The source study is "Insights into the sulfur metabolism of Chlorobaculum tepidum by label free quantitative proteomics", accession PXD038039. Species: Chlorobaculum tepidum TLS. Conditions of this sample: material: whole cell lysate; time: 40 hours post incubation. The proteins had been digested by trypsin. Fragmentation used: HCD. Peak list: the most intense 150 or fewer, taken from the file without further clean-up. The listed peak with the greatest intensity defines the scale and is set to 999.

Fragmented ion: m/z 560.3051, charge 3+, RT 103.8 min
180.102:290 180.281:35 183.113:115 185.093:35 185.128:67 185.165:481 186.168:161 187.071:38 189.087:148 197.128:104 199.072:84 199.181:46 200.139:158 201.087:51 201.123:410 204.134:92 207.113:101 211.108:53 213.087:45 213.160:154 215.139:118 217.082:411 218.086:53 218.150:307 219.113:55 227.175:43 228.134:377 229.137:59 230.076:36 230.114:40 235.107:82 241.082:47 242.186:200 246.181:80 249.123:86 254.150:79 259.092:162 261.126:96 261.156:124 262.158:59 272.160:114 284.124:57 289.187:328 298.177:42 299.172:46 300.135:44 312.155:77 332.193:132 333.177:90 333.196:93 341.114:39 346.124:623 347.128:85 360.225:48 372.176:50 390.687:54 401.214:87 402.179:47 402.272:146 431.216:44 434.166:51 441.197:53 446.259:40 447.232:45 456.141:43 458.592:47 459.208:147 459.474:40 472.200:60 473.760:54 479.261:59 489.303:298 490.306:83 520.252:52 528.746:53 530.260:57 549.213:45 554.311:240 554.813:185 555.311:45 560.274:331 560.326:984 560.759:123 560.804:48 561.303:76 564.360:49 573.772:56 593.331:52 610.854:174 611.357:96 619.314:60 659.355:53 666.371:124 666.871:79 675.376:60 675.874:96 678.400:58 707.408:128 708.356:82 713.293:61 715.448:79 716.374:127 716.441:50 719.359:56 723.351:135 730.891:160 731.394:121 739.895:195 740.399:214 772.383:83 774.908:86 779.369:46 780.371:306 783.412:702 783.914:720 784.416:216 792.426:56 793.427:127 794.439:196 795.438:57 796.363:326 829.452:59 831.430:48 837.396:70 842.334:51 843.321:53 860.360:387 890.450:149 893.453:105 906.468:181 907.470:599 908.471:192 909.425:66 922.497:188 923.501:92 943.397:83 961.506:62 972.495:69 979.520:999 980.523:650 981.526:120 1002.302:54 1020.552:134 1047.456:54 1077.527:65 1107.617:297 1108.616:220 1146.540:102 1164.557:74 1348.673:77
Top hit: ISEELKGGASFASLAAK
Conf.: very high, 99%
Modified residues: none
Monoisotopic mass: 1677.8938 Da
Explained intensity: 45%
Bond coverage: 13 of 16
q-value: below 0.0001
Source protein: Peptidyl-prolyl cis-trans isomerase, PpiC-type (CT0203, Q8KFW7)
Protein positions: 373-389
Taxon: Chlorobaculum tepidum
Precursor neutral mass: 1677.893 Da
Order not shown by the fragments: G8-A9, F11-A12, A16-K17
Matched peaks:
183.113 → b2-18
200.139 → y2-18
201.123 → b2
218.150 → y2
272.160 → y3-17
289.187 → y3
312.155 → b3-18
346.124 → int SEE
347.128 → int SEE isotope
372.176 → int EEL
402.272 → y4
431.216 → a4
441.197 → b4-18
459.208 → b4
489.303 → y5
490.306 → y5 isotope
554.311 → y12^2
554.813 → y12^2 isotope
555.311 → y12^2 2nd isotope
610.854 → y13^2
611.357 → y13^2 isotope
666.371 → y14-18^2
666.871 → y14-18^2 isotope
675.376 → y14^2
675.874 → y14^2 isotope
707.408 → y7
730.891 → y15-18^2
731.394 → y15-18^2 isotope
739.895 → y15^2
740.399 → y15^2 isotope
783.412 → y16^2
783.914 → y16^2 isotope
784.416 → y16^2 2nd isotope
794.439 → y8
795.438 → y8 isotope
922.497 → y10
923.501 → y10 isotope
961.506 → y11-18
972.495 → b10
979.520 → y11
980.523 → y11 isotope
981.526 → y11 2nd isotope
1107.617 → y12
1108.616 → y12 isotope